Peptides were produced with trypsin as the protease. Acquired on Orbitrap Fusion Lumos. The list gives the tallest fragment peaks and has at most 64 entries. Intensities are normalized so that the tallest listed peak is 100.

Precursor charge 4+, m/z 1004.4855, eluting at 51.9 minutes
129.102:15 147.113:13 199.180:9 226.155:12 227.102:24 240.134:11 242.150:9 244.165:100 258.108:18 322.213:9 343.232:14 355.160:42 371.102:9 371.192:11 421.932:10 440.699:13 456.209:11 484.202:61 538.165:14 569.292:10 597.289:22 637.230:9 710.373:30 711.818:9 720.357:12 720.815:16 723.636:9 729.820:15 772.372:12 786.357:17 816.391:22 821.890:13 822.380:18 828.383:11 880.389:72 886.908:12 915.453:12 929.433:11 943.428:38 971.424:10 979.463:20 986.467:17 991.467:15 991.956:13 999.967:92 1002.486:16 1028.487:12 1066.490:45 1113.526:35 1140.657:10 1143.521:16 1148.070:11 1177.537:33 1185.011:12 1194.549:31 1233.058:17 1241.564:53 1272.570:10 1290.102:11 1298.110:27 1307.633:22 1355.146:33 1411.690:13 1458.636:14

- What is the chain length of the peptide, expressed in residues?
  35 residues long.

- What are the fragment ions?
  y1-18: 129.102
y1: 147.113
y2-18: 226.155
internal-PE: 227.102
b2-18: 240.134
internal-IQ: 242.150
y2: 244.165
internal-EQ: 258.108
y3: 343.232
internal-PEQ: 355.160
internal-QEI: 371.192
y7^2+: 440.699
b8-18^2+: 456.209
internal-PEQE: 484.202
internal-C[Carbamidomethyl]ETM[Oxidation]: 538.165
internal-PEQEI: 597.289
internal-PEQEIL: 710.373
y6: 720.357
b13-18^2+: 720.815
b13^2+: 729.820
b14^2+: 786.357
y7-64: 816.391
b15^2+: 821.890
y7: 880.389
b8: 929.433
b17^2+: 943.428
y8: 979.463
b18^2+: 999.967
y9-64: 1002.486
y9: 1066.490
b10: 1143.521
y10: 1194.549
b22-17^2+: 1233.058
b22^2+: 1241.564
b11: 1272.570
b23^2+: 1298.110
y11: 1307.633
b13: 1458.636

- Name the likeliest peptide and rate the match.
  EKEERGEAVDEGEIAENLPEQEILIQSVC[Carbamidomethyl]ETM[Oxidation]VPK
Confidence: 99%
Competing matches: none

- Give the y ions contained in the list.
  y1, y2, y3, y6, y7, y8, y9, y10 and y11.

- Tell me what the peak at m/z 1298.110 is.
  For m/z 1298.110, the assignment is b23^2+: the first 23 residues (EKEERGEAVDEGEIAENLPEQEI), charge 2+.

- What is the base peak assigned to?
  That's y2 at m/z 244.165, in other words the last 2 residues (PK), charge 1+.